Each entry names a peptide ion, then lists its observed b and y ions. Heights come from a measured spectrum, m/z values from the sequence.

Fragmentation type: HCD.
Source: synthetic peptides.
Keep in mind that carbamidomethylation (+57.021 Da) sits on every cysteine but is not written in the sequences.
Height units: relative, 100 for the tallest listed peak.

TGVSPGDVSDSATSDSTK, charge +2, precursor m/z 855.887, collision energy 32
#1 147.1128  5 = y1
#2 159.0764  18 = b2
#3 248.1605  5 = y2
#4 258.1448  33 = b3
#5 335.1925  14 = y3
#6 345.1768  27 = b4
#7 442.2296  2 = b5
#8 450.2195  7 = y4
#9 456.2013  13 = y9++
#10 499.2511  1 = b6
#11 537.2515  14 = y5
#12 606.7650  1 = y12++
#13 614.2780  3 = b7
#14 635.2757  1 = y13++
#15 638.2991  16 = y6
#16 683.8021  100 = y14++
#17 709.3363  11 = y7
#18 713.3464  3 = b8
#19 727.3181  38 = y15++
#20 796.3683  28 = y8
#21 800.3785  1 = b9
#22 911.3953  18 = y9
#23 915.4054  1 = b10
#24 998.4272  62 = y10
#25 1002.4374  1 = b11
#26 1097.4957  22 = y11
#27 1212.5226  11 = y12
#28 1269.5441  24 = y13
#29 1366.5968  64 = y14
#30 1453.6289  12 = y15
#31 1552.6973  1 = y16

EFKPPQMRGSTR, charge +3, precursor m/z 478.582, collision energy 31
#1 175.1190  4 = y1
#2 276.1666  2 = y2
#3 277.1183  1 = b2
#4 405.2133  1 = b3
#5 418.2138  1 = y7++
#6 420.2201  1 = y4
#7 466.7402  15 = y8++
#8 502.2660  1 = b4
#9 515.2665  100 = y9++
#10 536.2739  1 = b9++
#11 579.3140  12 = y10++
#12 599.3188  1 = b5
#13 630.3137  1 = b11++
#14 652.8483  2 = y11++

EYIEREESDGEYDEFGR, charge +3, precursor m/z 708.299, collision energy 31
#1 175.1190  14 = y1
#2 232.1404  17 = y2
#3 293.1132  29 = b2
#4 379.2088  42 = y3
#5 393.6745  14 = y6++
#6 406.1973  4 = b3
#7 508.2514  60 = y4
#8 623.2784  100 = y5
#9 691.3409  9 = b5
#10 786.3417  99 = y6
#11 794.8292  14 = y13++
#12 820.3835  5 = b6
#13 859.3505  35 = y14++
#14 915.3843  16 = y7
#15 915.8925  57 = y15++
#16 972.4058  28 = y8
#17 1087.4327  9 = y9
#18 1151.4851  6 = b9
#19 1174.4647  5 = y10
#20 1208.5066  5 = b10
#21 1337.5492  12 = b11

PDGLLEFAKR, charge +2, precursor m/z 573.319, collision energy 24
#1 175.1190  21 = y1
#2 213.0870  27 = b2
#3 270.1085  18 = b3
#4 383.1925  36 = b4
#5 467.2794  100 = y8++
#6 496.2766  10 = b5
#7 521.3195  30 = y4
#8 524.7929  25 = y9++
#9 625.3192  7 = b6
#10 650.3621  55 = y5
#11 763.4461  73 = y6
#12 933.5516  37 = y8
#13 1048.5786  42 = y9

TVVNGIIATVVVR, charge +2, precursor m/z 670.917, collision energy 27
#1 175.1190  4 = y1
#2 201.1234  63 = b2
#3 274.1874  3 = y2
#4 300.1918  11 = b3
#5 373.2558  2 = y3
#6 414.2347  3 = b4
#7 471.2562  8 = b5
#8 472.3242  4 = y4
#9 570.8586  7 = y11++
#10 573.3719  16 = y5
#11 584.3402  10 = b6
#12 644.4090  40 = y6
#13 757.4930  100 = y7
#14 870.5771  16 = y8
#15 927.5986  41 = y9
#16 1041.6415  58 = y10
#17 1140.7100  32 = y11

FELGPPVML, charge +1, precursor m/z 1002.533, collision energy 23
#1 277.1183  1 = b2
#2 447.2238  2 = b4
#3 459.2636  3 = y4
#4 544.2766  7 = b5
#5 556.3163  100 = y5
#6 613.3378  39 = y6
#7 641.3293  4 = b6
#8 726.4219  33 = y7
#9 740.3978  53 = b7
#10 855.4645  1 = y8
#11 871.4382  50 = b8

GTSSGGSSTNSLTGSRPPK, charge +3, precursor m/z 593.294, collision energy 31
#1 147.1128  22 = y1
#2 159.0764  33 = b2
#3 171.1128  10 = y3++
#4 244.1656  13 = y2
#5 341.2183  14 = y3
#6 622.8333  17 = y12++
#7 641.3729  27 = y6
#8 666.3493  38 = y13++
#9 694.8600  45 = y14++
#10 723.3708  93 = y15++
#11 742.4206  54 = y7
#12 766.8868  61 = y16++
#13 810.4028  100 = y17++
#14 855.5047  10 = y8
#15 942.5367  11 = y9

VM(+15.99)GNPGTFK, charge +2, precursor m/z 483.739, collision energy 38
#1 147.1128  19 = y1
#2 247.1111  10 = b2
#3 275.1552  3 = y5++
#4 294.1812  23 = y2
#5 304.1326  2 = b3
#6 395.2289  11 = y3
#7 418.1755  3 = b4
#8 452.2504  12 = y4
#9 549.3031  100 = y5
#10 663.3461  6 = y6
#11 720.3675  30 = y7
#12 867.4029  8 = y8

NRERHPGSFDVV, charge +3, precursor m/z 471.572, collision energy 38
#1 118.0863  22 = y1
#2 217.1547  2 = y2
#3 271.1513  3 = b2
#4 278.6512  1 = b4++
#5 347.1806  4 = b5++
#6 400.1939  1 = b3
#7 424.2177  3 = b7++
#8 467.7337  6 = b8++
#9 541.2679  9 = b9++
#10 556.2950  4 = b4
#11 598.7814  100 = b10++
#12 693.3539  2 = b5

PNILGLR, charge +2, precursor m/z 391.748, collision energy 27
#1 175.1190  11 = y1
#2 212.1030  73 = b2
#3 229.6579  1 = y4++
#4 288.2030  2 = y2
#5 325.1870  23 = b3
#6 345.2245  63 = y3
#7 438.2711  2 = b4
#8 458.3085  72 = y4
#9 495.2926  1 = b5
#10 571.3926  68 = y5
#11 685.4355  100 = y6

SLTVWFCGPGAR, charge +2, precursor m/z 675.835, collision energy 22
#1 175.1190  4 = y1
#2 201.1234  14 = b2
#3 246.1561  1 = y2
#4 302.1711  22 = b3
#5 303.1775  2 = y3
#6 400.2303  6 = y4
#7 401.2395  19 = b4
#8 457.2518  20 = y5
#9 475.7187  13 = y8++
#10 525.2529  6 = y9++
#11 575.7767  32 = y10++
#12 587.3188  12 = b5
#13 617.2824  29 = y6
#14 734.3872  5 = b6
#15 764.3508  54 = y7
#16 894.4178  4 = b7
#17 950.4301  100 = y8
#18 951.4393  33 = b8
#19 1049.4985  19 = y9
#20 1150.5463  13 = y10
#21 1176.5507  2 = b11

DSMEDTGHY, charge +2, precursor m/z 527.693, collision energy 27
#1 182.0812  4 = y1
#2 203.0663  28 = b2
#3 319.1401  11 = y2
#4 334.1067  5 = b3
#5 361.1430  1 = y6++
#6 376.1616  9 = y3
#7 426.6633  28 = y7++
#8 463.1493  4 = b4
#9 470.1793  3 = y8++
#10 477.2092  20 = y4
#11 578.1763  1 = b5
#12 592.2361  59 = y5
#13 679.2239  1 = b6
#14 721.2787  100 = y6
#15 852.3193  48 = y7
#16 873.3043  1 = b8
#17 939.3513  2 = y8

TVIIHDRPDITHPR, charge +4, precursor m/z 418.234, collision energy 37
#1 136.5895  1 = y2++
#2 175.1190  24 = y1
#3 201.1234  26 = b2
#4 205.1190  4 = y3++
#5 255.6428  2 = y4++
#6 272.1717  48 = y2
#7 312.1848  1 = y5++
#8 314.2074  2 = b3
#9 331.1859  2 = y8+++
#10 369.5282  1 = y9+++
#11 409.2306  12 = y3
#12 415.2145  87 = y10+++
#13 418.2247  6 = y7++
#14 452.9092  6 = y11+++
#15 466.9211  1 = b12+++
#16 490.6039  1 = y12+++
#17 496.2752  44 = y8++
#18 510.2783  17 = y4
#19 553.7887  50 = y9++
#20 622.3182  100 = y10++
#21 623.3624  37 = y5
#22 678.8602  30 = y11++
#23 738.3893  4 = y6
#24 835.4421  24 = y7

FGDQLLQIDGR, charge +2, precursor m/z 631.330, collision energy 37
#1 175.1190  9 = y1
#2 205.0972  21 = b2
#3 232.1404  100 = y2
#4 294.6586  1 = y5++
#5 320.1241  25 = b3
#6 347.1674  21 = y3
#7 448.1827  11 = b4
#8 460.2514  21 = y4
#9 561.2667  4 = b5
#10 588.3100  40 = y5
#11 674.3508  1 = b6
#12 701.3940  64 = y6
#13 802.4094  1 = b7
#14 814.4781  27 = y7
#15 942.5367  7 = y8
#16 1057.5636  5 = y9
#17 1114.5851  9 = y10